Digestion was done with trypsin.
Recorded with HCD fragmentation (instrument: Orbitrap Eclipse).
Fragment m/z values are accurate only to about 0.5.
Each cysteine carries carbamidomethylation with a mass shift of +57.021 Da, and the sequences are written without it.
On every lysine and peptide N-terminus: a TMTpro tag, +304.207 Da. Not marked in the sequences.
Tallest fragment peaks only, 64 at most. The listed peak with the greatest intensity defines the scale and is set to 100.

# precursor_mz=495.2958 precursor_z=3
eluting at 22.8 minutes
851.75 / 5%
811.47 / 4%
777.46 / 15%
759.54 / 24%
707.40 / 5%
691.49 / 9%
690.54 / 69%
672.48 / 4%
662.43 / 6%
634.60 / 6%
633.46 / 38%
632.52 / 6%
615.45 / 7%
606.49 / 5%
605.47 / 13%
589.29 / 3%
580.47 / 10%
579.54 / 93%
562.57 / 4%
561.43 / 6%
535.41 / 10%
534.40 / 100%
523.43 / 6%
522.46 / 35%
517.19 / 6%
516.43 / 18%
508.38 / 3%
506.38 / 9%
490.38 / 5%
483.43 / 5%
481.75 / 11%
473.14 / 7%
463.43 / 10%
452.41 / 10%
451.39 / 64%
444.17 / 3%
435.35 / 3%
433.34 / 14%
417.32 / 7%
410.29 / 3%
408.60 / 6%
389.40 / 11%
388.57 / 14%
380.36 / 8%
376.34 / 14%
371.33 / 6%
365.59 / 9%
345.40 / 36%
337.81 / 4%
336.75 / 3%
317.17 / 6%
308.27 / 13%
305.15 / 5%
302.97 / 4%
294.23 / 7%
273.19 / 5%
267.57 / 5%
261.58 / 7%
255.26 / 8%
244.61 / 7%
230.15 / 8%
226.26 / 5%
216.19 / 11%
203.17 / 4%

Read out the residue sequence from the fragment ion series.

Since the precursor at m/z 495.2958 has charge 3+, its neutral mass is 1482.866 Da.

y series, read from the C-terminus, starting from water plus a proton (19.018):
y1 451.39: +432.37 = K(+304.21)
y2 522.46: +71.07 = A
y3 579.54: +57.08 = G
Delta mass, final y ion to intact peptide (MH+): 904.33 = a stretch of undetermined residues

Stepping through the b ions from the N-terminus, beginning from a proton (1.007):
b1 376.34: +375.33 = A with the terminal +304.21
b2 433.34: +57.00 = G
b3 534.40: +101.06 = T
b4 633.46: +99.06 = V
b5 690.54: +57.08 = G
b6 777.46: +86.92 = S

Given the precursor mass, the b ion at 777.46 and the y ion at 579.54 break bonds that are 127.88 apart: Q

Answer: the peptide is AGTVGSQGAK, with calculated mass 1482.865 Da.

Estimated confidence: 99%
Annotation: y_1 = 451.39 | y_2 = 522.46 | y_3 = 579.54 | b_1 = 376.34 | b_2 = 433.34 | b_3 = 534.40 | b_4 = 633.46 | b_5 = 690.54 | b_6 = 777.46 | b_8++ = 481.75 | y_3-H2O = 561.43 | b_3-H2O = 516.43 | b_4-H2O = 615.45 | b_5-H2O = 672.48 | b_6-H2O = 759.54 | a_3 = 506.38 | a_4 = 605.47 | y_1 isotope = 452.41 | y_2 isotope = 523.43 | b_3 isotope = 535.41 | y_3 isotope = 580.47 | b_4 isotope = 634.60 | b_5 isotope = 691.49